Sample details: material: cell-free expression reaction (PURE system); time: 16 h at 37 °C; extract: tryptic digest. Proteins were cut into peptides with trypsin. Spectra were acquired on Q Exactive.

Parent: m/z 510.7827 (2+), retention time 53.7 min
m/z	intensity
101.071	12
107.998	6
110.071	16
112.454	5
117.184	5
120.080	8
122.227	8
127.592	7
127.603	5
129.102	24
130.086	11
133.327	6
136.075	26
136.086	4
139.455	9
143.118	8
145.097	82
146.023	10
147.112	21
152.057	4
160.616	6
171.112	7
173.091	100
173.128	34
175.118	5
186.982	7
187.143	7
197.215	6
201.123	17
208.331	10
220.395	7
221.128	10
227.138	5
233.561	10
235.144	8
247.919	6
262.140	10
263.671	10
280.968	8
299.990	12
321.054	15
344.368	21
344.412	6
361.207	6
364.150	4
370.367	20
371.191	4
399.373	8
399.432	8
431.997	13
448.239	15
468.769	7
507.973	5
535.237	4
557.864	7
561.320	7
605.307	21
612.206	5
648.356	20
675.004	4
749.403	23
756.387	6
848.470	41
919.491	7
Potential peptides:
1. TAVTSLSVDK [secure]
Formula: C43H77N11O17; Calculated monoisotopic mass: 1019.5499 Da; Error: +0.9 ppm; Source protein: Large ribosomal subunit protein bL32 (rpmF, P0A7N5); Observed mass: 1019.551 Da; Termini: one end was not made by the enzyme
Explained peaks:
101.071	12	none
107.998	6	none
110.071	16	none
112.454	5	none
117.184	5	none
120.080	8	none
122.227	8	none
127.592	7	none
127.603	5	none
129.102	24	y1-H2O
130.086	11	y1-NH3
133.327	6	none
136.075	26	none
136.086	4	none
139.455	9	none
143.118	8	int(AV-CO)
145.097	82	a2
146.023	10	none
147.112	21	y1
152.057	4	none
160.616	6	none
171.112	7	int(AV)
173.091	100	b2
173.128	34	int(VT-CO)
175.118	5	none
186.982	7	none
187.143	7	none
197.215	6	none
201.123	17	int(VT)
208.331	10	none
220.395	7	none
221.128	10	none
227.138	5	none
233.561	10	none
235.144	8	none
247.919	6	none
262.140	10	y2
263.671	10	none
280.968	8	none
299.990	12	none
321.054	15	none
344.368	21	none
344.412	6	none
361.207	6	y3
364.150	4	none
370.367	20	none
371.191	4	none
399.373	8	none
399.432	8	none
431.997	13	none
448.239	15	y4
468.769	7	none
507.973	5	none
535.237	4	none
557.864	7	none
561.320	7	y5
605.307	21	none
612.206	5	none
648.356	20	y6
675.004	4	none
749.403	23	y7
756.387	6	none
848.470	41	y8
919.491	7	none